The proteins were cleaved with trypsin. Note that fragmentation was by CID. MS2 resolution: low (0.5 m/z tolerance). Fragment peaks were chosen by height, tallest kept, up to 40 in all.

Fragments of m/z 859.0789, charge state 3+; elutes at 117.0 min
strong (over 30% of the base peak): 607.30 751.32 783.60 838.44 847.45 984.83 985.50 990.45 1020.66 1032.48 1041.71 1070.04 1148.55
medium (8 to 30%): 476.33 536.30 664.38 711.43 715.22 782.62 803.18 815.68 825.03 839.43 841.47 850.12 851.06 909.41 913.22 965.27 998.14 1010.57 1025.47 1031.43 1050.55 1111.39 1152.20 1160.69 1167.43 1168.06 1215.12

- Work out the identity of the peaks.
  476.33 y4+ | 664.38 y6+ | 751.32 y7+ | 838.44 y8+ | 909.41 y9+ | 1010.57 y10+ | 1111.39 y11+ | 984.83 y18++ | 1020.66 y19++ | 1070.04 y20++ | 536.30 b4+ | 607.30 b5+ | 783.60 b13++ | 913.22 b16++ | 1050.55 b19++ | 1215.12 b22++ | 825.03 b14-H2O++ | 998.14 b18-H2O++ | 1041.71 b19-H2O++ | 839.43 y8+ isotope

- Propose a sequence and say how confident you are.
  - LC[Carbamidomethyl]YVAPNFEQEITTASSTSSLEK	0.99

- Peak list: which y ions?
  y4, y6, y7, y8, y9, y10, y11, y18, y19 and y20.

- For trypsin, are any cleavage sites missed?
  Missed sites: 0.

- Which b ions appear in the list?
  b4, b5, b13, b16, b19 and b22.

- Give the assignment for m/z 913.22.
  The peak at m/z 913.22 comes from b16++, that is, the first 16 residues (LCYVAPNFEQEITTAS), charge 2+.